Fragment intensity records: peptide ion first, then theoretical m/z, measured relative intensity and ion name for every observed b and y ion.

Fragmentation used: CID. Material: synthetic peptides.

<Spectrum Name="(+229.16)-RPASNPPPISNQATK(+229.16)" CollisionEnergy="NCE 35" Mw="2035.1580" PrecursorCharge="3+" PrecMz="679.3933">
<mass_to_charge>321.200 376.276 378.222 386.271 426.748 475.274 477.323 523.801 544.319 548.361 554.361 580.343 592.845 623.859 641.393 698.393 744.910 755.436 780.428 790.462 825.954 830.952 852.489 877.494 949.542 990.578 1087.631 1159.678 1184.684 1246.711 1281.736</mass_to_charge>
<abundance>2 13 24 8 32 42 38 14 6 46 1 39 20 25 100 2 60 47 39 32 9 9 6 23 1 4 14 7 9 4 5</abundance>
<ion>"b_4^2+" "y_1" "b_5^2+" "b_1" "b_6^2+" "b_7^2+" "y_2" "b_8^2+" "y_8^2+" "y_3" "b_3" "b_9^2+" "y_9^2+" "b_10^2+" "b_4" "y_11^2+" "b_12^2+" "b_5" "b_13^2+" "y_5" "y_14^2+" "b_14^2+" "b_6" "y_6" "b_7" "y_7" "y_8" "b_9" "y_9" "b_10" "y_10"</ion>
</Spectrum>

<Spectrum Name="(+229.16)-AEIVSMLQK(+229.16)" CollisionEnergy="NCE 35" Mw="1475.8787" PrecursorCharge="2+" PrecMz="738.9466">
<mass_to_charge>301.207 376.276 430.250 504.334 543.334 617.418 642.402 729.434 748.459 835.491 860.475 934.559 973.559 1047.643 1101.618 1176.686</mass_to_charge>
<abundance>22 39 85 45 76 49 81 49 30 100 33 83 37 56 29 34</abundance>
<ion>"b_1" "y_1" "b_2" "y_2" "b_3" "y_3" "b_4" "b_5" "y_4" "y_5" "b_6" "y_6" "b_7" "y_7" "b_8" "y_8"</ion>
</Spectrum>

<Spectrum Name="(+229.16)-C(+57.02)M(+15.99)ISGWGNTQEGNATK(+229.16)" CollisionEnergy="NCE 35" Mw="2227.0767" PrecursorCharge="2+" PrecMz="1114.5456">
<mass_to_charge>376.276 390.201 477.323 537.236 548.361 650.320 662.403 719.425 737.352 746.373 794.374 848.468 976.526 980.453 1037.475 1077.574 1151.518 1191.617 1248.638 1252.565 1380.624 1434.718 1491.739 1509.666 1566.688 1578.771 1680.731 1691.855 1751.768 1838.890 1852.816</mass_to_charge>
<abundance>38 15 26 13 15 15 10 77 18 5 10 38 26 31 38 33 18 18 100 8 13 21 41 23 5 56 13 8 10 5 13</abundance>
<ion>"y_1" "b_1" "y_2" "b_2" "y_3" "b_3" "y_4" "y_5" "b_4" "y_12^2+" "b_5" "y_6" "y_7" "b_6" "b_7" "y_8" "b_8" "y_9" "y_10" "b_9" "b_10" "y_11" "y_12" "b_11" "b_12" "y_13" "b_13" "y_14" "b_14" "y_15" "b_15"</ion>
</Spectrum>

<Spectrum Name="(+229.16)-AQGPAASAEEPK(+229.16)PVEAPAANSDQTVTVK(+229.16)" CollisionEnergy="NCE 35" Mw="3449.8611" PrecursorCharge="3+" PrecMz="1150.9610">
<mass_to_charge>376.276 429.266 475.344 486.287 510.300 576.392 583.340 654.377 675.460 681.875 725.414 730.401 765.920 776.508 798.443 812.446 830.441 846.970 883.484 896.504 904.567 928.502 961.025 996.544 1012.526 1019.593 1045.070 1080.589 1106.625 1116.107 1141.569 1155.657 1173.129 1216.645 1220.178 1220.668 1238.621 1274.158 1284.700 1291.706 1338.188 1362.743 1363.734 1388.711 1399.253 1434.771 1438.245 1459.795 1483.298 1488.769 1511.808 1530.833 1538.304 1575.838 1595.879 1659.875 1692.932 1855.996 1992.080</mass_to_charge>
<abundance>12 12 4 7 5 28 3 11 8 2 23 4 1 9 57 9 2 12 10 19 33 9 100 87 41 10 15 11 16 12 22 12 1 5 2 22 1 48 9 5 5 5 21 3 14 2 23 52 19 6 18 38 2 1 13 3 1 16 3</abundance>
<ion>"y_1" "b_2" "y_2" "b_3" "y_7^2+" "y_3" "b_4" "b_5" "y_4" "y_11^2+" "b_6" "y_12^2+" "y_13^2+" "y_5" "b_12^2+" "b_7" "y_14^2+" "b_13^2+" "b_8" "b_14^2+" "y_6" "y_16^2+" "b_15^2+" "b_16^2+" "b_9" "y_7" "b_17^2+" "b_18^2+" "y_8" "b_19^2+" "b_10" "y_18^2+" "b_20^2+" "b_21^2+" "y_19^2+" "y_9" "b_11" "b_22^2+" "y_20^2+" "y_10" "b_23^2+" "y_11" "y_22^2+" "b_24^2+" "y_23^2+" "y_24^2+" "b_25^2+" "y_12" "y_25^2+" "b_26^2+" "y_26^2+" "y_13" "b_27^2+" "y_27^2+" "b_12" "y_14" "b_13" "y_16" "b_16"</ion>
</Spectrum>

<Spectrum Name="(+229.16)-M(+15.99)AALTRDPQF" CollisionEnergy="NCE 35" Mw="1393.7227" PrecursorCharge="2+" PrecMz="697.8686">
<mass_to_charge>377.206 382.190 391.198 445.260 448.243 474.251 502.773 506.225 519.280 551.300 615.329 632.364 662.326 733.412 763.373 876.457 889.513 947.495 1004.540 1018.532 1101.592</mass_to_charge>
<abundance>9 1 22 6 4 1 100 4 8 4 29 31 10 6 10 8 4 8 23 16 4</abundance>
<ion>"b_1" "y_6^2+" "y_3" "b_6^2+" "b_2" "y_8^2+" "b_7^2+" "y_4" "b_3" "b_8^2+" "b_9^2+" "b_4" "y_5" "b_5" "y_6" "y_7" "b_6" "y_8" "b_7" "y_9" "b_8"</ion>
</Spectrum>

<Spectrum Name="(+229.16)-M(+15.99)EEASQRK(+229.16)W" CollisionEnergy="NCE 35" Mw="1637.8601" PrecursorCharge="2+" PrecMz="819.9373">
<mass_to_charge>377.206 502.796 506.248 539.263 562.355 567.317 631.838 635.291 706.328 717.892 718.456 793.360 846.515 921.419 933.547 1004.584 1077.520 1133.626 1262.669</mass_to_charge>
<abundance>8 42 22 10 51 44 15 44 15 71 85 22 14 8 25 100 20 66 19</abundance>
<ion>"b_1" "y_6^2+" "b_2" "b_7^2+" "y_2" "y_7^2+" "y_8^2+" "b_3" "b_4" "b_8^2+" "y_3" "b_5" "y_4" "b_6" "y_5" "y_6" "b_7" "y_7" "y_8"</ion>
</Spectrum>

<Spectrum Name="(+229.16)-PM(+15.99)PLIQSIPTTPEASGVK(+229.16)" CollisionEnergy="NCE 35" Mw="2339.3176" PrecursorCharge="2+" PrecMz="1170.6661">
<mass_to_charge>376.276 532.366 619.398 690.435 797.479 916.530 925.538 1012.570 1017.578 1125.654 1215.678 1328.762 1415.794 1424.802 1543.853 1867.074</mass_to_charge>
<abundance>8 8 8 12 8 36 8 12 8 36 100 8 12 8 8 4</abundance>
<ion>"y_1" "y_3" "y_4" "y_5" "b_5" "y_7" "b_6" "b_7" "y_8" "b_8" "y_10" "y_11" "y_12" "b_11" "y_13" "y_16"</ion>
</Spectrum>

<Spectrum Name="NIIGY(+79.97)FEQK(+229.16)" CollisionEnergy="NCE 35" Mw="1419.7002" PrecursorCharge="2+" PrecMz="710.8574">
<mass_to_charge>228.134 341.218 376.276 398.240 504.334 540.752 597.294 633.377 641.269 653.836 780.445 788.338 917.380 1023.475 1045.439 1080.496 1193.581</mass_to_charge>
<abundance>7 15 51 3 17 5 100 23 13 13 25 7 7 10 22 72 14</abundance>
<ion>"b_2" "b_3" "y_1" "b_4" "y_2" "y_6^2+" "y_7^2+" "y_3" "b_5" "y_8^2+" "y_4" "b_6" "b_7" "y_5" "b_8" "y_6" "y_7"</ion>
</Spectrum>

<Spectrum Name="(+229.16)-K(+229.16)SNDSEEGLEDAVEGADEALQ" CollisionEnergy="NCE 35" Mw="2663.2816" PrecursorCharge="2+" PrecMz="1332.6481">
<mass_to_charge>587.428 674.460 703.326 774.401 788.503 832.368 867.433 903.530 916.968 931.437 981.489 990.562 1002.474 1010.000 1045.518 1103.032 1119.605 1167.553 1203.071 1248.647 1259.614 1305.669 1416.649 1418.753 1545.692 1547.795 1662.822 1733.859 1761.766 1832.928 1961.970</mass_to_charge>
<abundance>7 2 2 10 4 56 18 63 20 3 36 4 4 20 26 100 15 65 94 24 75 7 2 13 1 17 48 14 6 24 16</abundance>
<ion>"b_1" "b_2" "y_7" "b_10^2+" "b_3" "y_8" "b_12^2+" "b_4" "b_13^2+" "y_9" "b_14^2+" "b_5" "y_10" "b_15^2+" "b_16^2+" "b_17^2+" "b_6" "b_18^2+" "b_19^2+" "b_7" "b_20^2+" "b_8" "y_14" "b_9" "y_15" "b_10" "b_11" "b_12" "y_17" "b_13" "b_14"</ion>
</Spectrum>

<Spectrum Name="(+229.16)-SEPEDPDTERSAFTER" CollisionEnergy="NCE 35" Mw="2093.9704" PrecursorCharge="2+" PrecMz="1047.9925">
<mass_to_charge>446.245 548.773 654.813 672.340 710.347 787.367 825.374 866.448 960.937 995.490 999.447 1096.538 1229.537 1308.618 1385.638 1423.645 1649.740 1920.866</mass_to_charge>
<abundance>8 2 9 4 2 100 9 3 3 8 16 11 2 70 1 2 3 3</abundance>
<ion>"b_2" "y_9^2+" "y_11^2+" "b_4" "y_6" "b_5" "y_14^2+" "y_7" "b_15^2+" "y_8" "b_7" "y_9" "b_9" "y_11" "b_10" "y_12" "y_14" "b_15"</ion>
</Spectrum>

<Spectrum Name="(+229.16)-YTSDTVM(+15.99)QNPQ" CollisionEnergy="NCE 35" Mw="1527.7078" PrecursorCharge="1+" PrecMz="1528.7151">
<mass_to_charge>494.281 581.313 633.266 696.340 797.388 896.456 1043.492 1136.489 1171.550 1285.593 1382.646</mass_to_charge>
<abundance>1 2 1 28 12 29 12 2 22 100 6</abundance>
<ion>"b_2" "b_3" "y_5" "b_4" "b_5" "b_6" "b_7" "y_10" "b_8" "b_9" "b_10"</ion>
</Spectrum>